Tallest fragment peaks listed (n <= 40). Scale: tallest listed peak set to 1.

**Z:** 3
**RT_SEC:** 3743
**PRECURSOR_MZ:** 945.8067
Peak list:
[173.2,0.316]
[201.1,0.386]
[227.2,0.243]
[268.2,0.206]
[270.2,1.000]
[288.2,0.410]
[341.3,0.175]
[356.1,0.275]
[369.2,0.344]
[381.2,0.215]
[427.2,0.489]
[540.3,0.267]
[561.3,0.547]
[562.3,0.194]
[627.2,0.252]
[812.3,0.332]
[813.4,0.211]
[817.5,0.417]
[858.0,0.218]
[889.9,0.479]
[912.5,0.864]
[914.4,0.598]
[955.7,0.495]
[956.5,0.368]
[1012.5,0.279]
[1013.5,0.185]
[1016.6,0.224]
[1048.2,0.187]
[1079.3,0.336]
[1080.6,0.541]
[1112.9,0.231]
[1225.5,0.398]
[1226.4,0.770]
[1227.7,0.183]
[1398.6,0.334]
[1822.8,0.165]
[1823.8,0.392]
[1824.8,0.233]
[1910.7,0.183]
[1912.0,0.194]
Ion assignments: 561.3 [y5], 1822.8 [y17], 955.7 [y18(2+)], 1012.5 [y19(2+)], 1225.5 [y23(2+)], 817.5 [y23(3+)], 201.1 [b2], 288.2 [b3], 270.2 [b3-18], 369.2 [b4-18], 173.2 [a2], 562.3 [y5 isotope]
Plausible peptides:
1) SLSVPEEAISPGVTASWIEAHLPDDSK [probable, 90%]
Mods: none; Elemental formula: C125H195N31O44; Monoisotopic mass: 2834.3974 Da; Error: +0.3 ppm; Bond coverage: 7 of 26; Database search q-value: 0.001; Protein: Ubiquitin carboxyl-terminal hydrolase 8 (USP8, P40818); Protein positions: 218-244; Organism: Homo sapiens; Measured neutral mass: 2834.398 Da; Order taken from the database: S1-L2, P5-A8, P11-L22, P23-K27

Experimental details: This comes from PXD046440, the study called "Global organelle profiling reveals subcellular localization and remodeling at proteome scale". The study's record names Homo sapiens and Human coronavirus OC43. Sample details: strain: HEK293; material: cells. Digestion: trypsin. Peptides were fragmented with HCD and the spectra were recorded on Orbitrap Fusion Lumos. MS2 resolution: low (0.5 m/z tolerance).